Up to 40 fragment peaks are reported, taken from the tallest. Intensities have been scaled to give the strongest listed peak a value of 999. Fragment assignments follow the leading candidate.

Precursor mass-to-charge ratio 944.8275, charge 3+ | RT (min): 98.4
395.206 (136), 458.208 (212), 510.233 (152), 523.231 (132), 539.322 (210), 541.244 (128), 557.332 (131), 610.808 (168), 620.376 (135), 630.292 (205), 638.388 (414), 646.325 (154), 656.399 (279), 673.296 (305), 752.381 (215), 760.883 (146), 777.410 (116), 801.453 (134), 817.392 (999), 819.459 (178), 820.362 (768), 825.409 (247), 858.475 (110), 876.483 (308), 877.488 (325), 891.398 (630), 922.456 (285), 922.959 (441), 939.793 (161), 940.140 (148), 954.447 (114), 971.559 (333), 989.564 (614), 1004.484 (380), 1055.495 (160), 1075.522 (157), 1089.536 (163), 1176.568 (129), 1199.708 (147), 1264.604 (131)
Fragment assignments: 395.206 [y3] | 510.233 [y4] | 673.296 [y5] | 820.362 [y6] | 891.398 [y7] | 1004.484 [y8] | 1075.522 [y9] | 1176.568 [y10] | 817.392 [y14 2+] | 922.456 [y16 2+] | 557.332 [b6] | 656.399 [b7] | 819.459 [b8] | 876.483 [b9] | 989.564 [b10] | 1199.708 [b12] | 539.322 [b6-H2O] | 638.388 [b7-H2O] | 801.453 [b8-H2O] | 858.475 [b9-H2O] | 971.559 [b10-H2O] | 458.208 [int. PC[+57.0215]LS] | 630.292 [int. PC[+57.0215]LSTA] | 877.488 [b9 13C] | 922.959 [y16 2+ 13C]
Candidate: VIATATVYGIPIPC[+57.0215]LSTALAFYDGYR (0.99)
Modifications: carbamidomethylation on C14
Theoretical neutral mass: 2831.4568 Da
Mass error: +1.4 ppm
Explained intensity: 77%
Backbone bonds with an ion: 14 of 25
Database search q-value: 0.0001
Residues whose order the peaks leave open: V1-T6, P11-I12, P13-S16, G24-R26

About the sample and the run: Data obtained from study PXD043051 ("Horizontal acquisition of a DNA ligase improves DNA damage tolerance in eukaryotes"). Species sampled: Adineta vaga. Conditions of this sample: material: whole animal soluble protein extract. The protease used was trypsin. Mass spectrometer used: timsTOF Pro.